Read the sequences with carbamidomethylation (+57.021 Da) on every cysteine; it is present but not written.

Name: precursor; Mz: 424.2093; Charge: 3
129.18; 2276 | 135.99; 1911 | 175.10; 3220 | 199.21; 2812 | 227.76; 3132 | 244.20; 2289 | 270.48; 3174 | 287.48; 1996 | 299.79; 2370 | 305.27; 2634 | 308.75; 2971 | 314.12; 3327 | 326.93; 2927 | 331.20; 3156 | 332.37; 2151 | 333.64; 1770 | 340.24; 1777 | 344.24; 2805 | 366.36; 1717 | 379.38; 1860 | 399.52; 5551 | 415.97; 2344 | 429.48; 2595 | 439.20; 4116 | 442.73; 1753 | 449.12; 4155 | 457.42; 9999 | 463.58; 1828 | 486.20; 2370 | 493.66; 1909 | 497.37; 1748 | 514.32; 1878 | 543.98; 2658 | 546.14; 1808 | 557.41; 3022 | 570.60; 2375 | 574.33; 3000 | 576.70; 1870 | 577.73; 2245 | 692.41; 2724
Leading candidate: ENNPELAGDRR, 0.98
Modified residues: none
Calculated monoisotopic mass: 1269.6062 Da
Mass error: -0.1 ppm
Order not shown by the fragments: E1-N2, P4-E5, A7-D9
Assigned peaks: 175.10 = y_1, 244.20 = b_2, 305.27 = y_8³⁺, 331.20 = y_2, 340.24 = b_6-H2O²⁺ or b_3-H2O, 344.24 = y_6²⁺, 457.42 = y_8²⁺, 486.20 = y_4-NH3, 514.32 = y_9²⁺, 574.33 = y_5

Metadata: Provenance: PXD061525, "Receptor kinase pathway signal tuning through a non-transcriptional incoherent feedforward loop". The sample was sourced from Arabidopsis thaliana. The study asks how CLE45 peptide signalling through the receptor kinase BAM3 regulates its downstream effector MAKR5 in Arabidopsis vascular development. MAKR5-GFP was immunoprecipitated from wild-type or bam3-2 backgrounds after mock or CLE45 treatment in three experiments (roots, seedlings, VISUAL-assay cotyledons). Interactors and MAKR5 phosphorylation were analysed by LC-MS/MS. Experimental condition: treatment: CLE45 peptide; material: roots; dose: 20 nM; time: 3 h treatment; extract: anti-GFP immunoprecipitate, gel lane 15-250 kDa. Enzyme: trypsin. Instrument used: Orbitrap Fusion. Fragments were measured at unit resolution, so match them within 0.5 m/z.